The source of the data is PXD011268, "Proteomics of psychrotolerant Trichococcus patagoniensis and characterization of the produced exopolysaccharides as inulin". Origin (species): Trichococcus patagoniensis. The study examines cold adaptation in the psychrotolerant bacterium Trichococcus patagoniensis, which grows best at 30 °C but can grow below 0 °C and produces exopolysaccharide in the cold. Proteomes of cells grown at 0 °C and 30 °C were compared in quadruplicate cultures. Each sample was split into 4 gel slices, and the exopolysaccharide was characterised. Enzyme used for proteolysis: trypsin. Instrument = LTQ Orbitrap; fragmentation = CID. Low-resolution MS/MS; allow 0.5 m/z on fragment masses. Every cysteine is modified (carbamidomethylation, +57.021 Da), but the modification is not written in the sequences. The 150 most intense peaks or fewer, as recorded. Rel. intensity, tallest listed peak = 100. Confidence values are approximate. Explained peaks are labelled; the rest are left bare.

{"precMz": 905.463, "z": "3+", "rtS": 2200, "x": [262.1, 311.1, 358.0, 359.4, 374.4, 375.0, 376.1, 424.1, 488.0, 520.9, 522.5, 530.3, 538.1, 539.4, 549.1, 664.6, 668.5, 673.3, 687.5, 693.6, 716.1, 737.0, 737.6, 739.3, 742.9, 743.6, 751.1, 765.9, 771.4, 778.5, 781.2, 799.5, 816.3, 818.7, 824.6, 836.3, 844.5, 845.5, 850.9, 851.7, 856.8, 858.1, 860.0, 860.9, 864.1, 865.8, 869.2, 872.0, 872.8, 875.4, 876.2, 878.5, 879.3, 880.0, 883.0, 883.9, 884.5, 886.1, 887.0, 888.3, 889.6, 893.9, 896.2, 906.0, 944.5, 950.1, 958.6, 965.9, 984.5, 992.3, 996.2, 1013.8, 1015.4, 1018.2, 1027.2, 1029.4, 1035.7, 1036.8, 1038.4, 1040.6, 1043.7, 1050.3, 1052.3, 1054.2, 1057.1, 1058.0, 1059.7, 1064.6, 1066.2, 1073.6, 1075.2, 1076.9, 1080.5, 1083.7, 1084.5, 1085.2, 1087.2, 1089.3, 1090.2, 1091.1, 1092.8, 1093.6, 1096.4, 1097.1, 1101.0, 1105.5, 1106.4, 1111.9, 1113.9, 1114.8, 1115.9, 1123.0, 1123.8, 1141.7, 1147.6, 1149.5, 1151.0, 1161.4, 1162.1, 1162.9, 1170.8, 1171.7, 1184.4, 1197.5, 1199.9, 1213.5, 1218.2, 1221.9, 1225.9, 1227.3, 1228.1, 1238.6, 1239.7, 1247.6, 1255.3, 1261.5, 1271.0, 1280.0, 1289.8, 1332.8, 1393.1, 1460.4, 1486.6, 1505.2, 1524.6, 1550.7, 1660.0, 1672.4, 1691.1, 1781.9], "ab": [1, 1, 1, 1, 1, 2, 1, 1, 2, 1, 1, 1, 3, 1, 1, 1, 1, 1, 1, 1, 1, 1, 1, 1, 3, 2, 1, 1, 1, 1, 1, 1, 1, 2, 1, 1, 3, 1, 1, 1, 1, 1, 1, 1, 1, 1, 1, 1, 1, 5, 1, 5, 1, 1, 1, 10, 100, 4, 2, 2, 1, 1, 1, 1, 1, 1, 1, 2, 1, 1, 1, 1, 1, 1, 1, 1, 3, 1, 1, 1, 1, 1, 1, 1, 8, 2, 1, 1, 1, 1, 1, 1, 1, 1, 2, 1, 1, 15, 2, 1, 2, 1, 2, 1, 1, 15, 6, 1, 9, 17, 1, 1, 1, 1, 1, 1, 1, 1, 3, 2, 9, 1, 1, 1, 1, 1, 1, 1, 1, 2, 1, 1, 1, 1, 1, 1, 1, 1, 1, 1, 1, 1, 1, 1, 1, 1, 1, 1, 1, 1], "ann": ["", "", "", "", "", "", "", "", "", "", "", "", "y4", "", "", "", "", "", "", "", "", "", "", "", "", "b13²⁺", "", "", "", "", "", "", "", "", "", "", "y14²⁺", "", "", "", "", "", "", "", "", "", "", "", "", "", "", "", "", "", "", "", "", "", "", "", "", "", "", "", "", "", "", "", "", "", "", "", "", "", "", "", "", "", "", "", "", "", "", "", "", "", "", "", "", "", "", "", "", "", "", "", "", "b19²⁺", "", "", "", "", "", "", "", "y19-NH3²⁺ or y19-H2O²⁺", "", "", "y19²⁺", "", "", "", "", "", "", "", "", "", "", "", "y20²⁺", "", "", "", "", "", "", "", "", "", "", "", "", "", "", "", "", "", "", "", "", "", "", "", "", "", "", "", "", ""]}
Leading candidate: M(ox)NLIPTVIEQSSRGERAYDIYSR (90%)
PTMs: oxidation on M1
Molecular formula: C116H188N34O39S
Monoisotopic mass: 2713.3494 Da
Source protein: ATP-dependent Clp protease proteolytic subunit (clpP, A0A2T5IN87)
Protein's organism: Trichococcus patagoniensis
Measured neutral mass: 2713.367 Da